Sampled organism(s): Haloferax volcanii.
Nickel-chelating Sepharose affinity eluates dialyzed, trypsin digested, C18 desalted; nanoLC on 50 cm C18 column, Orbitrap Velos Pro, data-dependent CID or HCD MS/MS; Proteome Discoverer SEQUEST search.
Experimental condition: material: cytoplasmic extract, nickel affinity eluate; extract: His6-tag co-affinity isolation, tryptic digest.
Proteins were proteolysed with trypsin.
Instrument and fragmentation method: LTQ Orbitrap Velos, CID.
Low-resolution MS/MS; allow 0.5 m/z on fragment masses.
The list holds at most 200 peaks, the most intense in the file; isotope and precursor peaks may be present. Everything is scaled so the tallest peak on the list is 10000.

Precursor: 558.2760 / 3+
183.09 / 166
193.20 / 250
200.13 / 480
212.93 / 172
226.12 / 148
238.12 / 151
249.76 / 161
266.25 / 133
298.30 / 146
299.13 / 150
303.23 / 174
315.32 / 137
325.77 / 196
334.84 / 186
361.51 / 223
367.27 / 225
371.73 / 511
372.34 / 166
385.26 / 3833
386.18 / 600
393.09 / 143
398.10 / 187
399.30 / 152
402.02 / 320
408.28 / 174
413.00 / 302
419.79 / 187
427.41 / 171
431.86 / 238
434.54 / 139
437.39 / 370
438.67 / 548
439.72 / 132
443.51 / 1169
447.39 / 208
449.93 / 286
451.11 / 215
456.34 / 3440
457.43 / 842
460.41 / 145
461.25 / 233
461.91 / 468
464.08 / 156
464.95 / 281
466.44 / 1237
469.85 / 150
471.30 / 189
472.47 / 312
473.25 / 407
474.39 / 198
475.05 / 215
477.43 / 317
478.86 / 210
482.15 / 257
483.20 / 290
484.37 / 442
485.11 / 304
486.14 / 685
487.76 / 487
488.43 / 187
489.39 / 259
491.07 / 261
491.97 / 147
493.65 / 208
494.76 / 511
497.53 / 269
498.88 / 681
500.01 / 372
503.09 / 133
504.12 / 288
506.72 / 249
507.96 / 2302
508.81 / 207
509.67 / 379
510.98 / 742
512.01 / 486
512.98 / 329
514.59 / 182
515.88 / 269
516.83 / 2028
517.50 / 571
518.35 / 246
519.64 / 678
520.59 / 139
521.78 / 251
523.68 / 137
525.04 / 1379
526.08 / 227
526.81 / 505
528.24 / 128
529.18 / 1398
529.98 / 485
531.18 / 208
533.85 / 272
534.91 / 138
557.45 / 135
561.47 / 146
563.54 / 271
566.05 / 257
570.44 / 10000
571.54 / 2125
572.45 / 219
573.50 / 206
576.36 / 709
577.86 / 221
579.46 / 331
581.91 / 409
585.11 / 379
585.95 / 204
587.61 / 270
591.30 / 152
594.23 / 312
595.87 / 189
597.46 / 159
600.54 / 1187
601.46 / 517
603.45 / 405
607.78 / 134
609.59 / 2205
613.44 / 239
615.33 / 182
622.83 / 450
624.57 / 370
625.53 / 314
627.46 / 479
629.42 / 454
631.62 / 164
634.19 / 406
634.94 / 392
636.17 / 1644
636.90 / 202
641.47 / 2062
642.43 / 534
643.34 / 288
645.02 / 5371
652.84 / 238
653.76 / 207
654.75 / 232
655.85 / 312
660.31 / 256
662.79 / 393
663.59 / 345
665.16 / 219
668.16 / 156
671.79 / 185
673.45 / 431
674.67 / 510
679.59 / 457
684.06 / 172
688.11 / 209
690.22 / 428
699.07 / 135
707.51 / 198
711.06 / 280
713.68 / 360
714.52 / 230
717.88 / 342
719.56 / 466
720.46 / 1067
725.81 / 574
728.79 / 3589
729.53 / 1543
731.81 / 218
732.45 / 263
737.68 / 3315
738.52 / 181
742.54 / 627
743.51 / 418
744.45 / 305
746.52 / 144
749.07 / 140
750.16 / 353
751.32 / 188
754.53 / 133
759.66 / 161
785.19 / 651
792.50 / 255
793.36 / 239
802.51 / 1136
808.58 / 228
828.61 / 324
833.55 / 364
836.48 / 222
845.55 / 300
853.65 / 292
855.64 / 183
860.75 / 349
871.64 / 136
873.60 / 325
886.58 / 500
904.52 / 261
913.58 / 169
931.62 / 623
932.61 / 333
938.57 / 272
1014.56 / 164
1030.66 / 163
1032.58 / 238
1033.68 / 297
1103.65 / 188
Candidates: {"AQDKTEEETANAPIR": "confident"}
Precursor error: -0.1 ppm | Intensity explained: 43% | Bond coverage: 9 of 14 | Protein match: Small ribosomal subunit protein uS19 (rps19p, A0A558GB42) | Residues: 58-72
Interpreted peaks:
385.26 → y3
456.34 → y4
570.44 → y5
641.47 → y6
742.54 → y7
737.68 → y13 2+
200.13 → b2
443.51 → b4
673.45 → b6
802.51 → b7
466.44 → b8 2+
1032.58 → b9
516.83 → b9 2+
609.59 → b11 2+
645.02 → b12 2+
507.96 → b9-H2O 2+
600.54 → b11-H2O 2+
386.18 → y3 iso1
457.43 → y4 iso1
571.54 → y5 iso1
642.43 → y6 iso1